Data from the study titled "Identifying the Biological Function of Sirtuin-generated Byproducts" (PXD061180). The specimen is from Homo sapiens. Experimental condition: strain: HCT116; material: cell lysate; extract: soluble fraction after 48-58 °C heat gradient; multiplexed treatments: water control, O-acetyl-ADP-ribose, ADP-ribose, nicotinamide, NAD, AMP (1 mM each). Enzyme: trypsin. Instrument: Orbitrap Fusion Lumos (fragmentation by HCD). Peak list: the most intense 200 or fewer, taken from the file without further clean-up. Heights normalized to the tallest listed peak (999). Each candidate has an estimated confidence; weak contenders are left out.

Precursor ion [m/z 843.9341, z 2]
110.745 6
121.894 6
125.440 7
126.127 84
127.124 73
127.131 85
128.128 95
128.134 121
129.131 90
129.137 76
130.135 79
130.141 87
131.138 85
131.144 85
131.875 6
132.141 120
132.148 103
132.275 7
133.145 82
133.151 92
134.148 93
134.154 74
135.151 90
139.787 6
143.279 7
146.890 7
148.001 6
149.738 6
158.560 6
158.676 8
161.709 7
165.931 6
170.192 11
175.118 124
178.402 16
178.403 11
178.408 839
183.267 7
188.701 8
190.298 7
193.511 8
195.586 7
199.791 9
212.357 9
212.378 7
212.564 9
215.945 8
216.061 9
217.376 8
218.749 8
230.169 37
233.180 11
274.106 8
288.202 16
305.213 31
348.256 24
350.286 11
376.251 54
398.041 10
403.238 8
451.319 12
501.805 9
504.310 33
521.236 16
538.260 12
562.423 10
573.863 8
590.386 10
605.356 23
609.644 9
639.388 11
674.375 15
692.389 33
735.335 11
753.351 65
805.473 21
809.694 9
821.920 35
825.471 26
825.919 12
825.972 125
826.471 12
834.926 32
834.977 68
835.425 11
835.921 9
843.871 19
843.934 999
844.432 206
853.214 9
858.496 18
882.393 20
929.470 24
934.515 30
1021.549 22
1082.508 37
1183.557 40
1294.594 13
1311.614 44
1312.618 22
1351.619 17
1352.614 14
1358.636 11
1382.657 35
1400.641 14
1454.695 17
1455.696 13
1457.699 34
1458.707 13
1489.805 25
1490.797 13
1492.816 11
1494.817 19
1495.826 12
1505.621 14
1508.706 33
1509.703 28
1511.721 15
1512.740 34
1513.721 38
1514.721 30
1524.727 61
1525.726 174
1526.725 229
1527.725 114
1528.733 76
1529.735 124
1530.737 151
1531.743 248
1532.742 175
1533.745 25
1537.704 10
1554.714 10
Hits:
1. [TMTpro]-AQTSLESQFTDR (prob. 99%)
PTMs: a TMTpro tag on the N-terminus
Formula: C65[13C]7H116N18[15N]2O26
Mass error: -0.5 ppm
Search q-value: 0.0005
Organism: Homo sapiens
Residues whose order the peaks leave open: F9-D11
Peak identities: 175.118 is y1, 538.260 is y4, 753.351 is y6, 882.393 is y7, 1082.508 is y9, 1183.557 is y10, 1311.614 is y11, 376.251 is b1, 504.310 is b2, 605.356 is b3, 692.389 is b4, 805.473 is b5, 934.515 is b6, 1021.549 is b7, 1512.740 is b11, 521.236 is y4-NH3, 735.335 is y6-H2O, 1294.594 is y11-NH3, 674.375 is b4-H2O, 348.256 is a1, 834.926 is precursor-H2O++, 843.934 is precursor++, 305.213 is intact tag, 126.127 is reporter, 127.124 is reporter, 127.131 is reporter, 128.128 is reporter, 128.134 is reporter, 129.131 is reporter, 129.137 is reporter, 130.135 is reporter, 130.141 is reporter, 131.138 is reporter, 131.144 is reporter, 132.141 is reporter, 132.148 is reporter, 133.145 is reporter, 133.151 is reporter, 134.148 is reporter, 134.154 is reporter, 135.151 is reporter, 835.425 is precursor-H2O++ isotope, 835.921 is precursor-H2O++ 2nd isotope, 844.432 is precursor++ isotope, 1312.618 is y11 isotope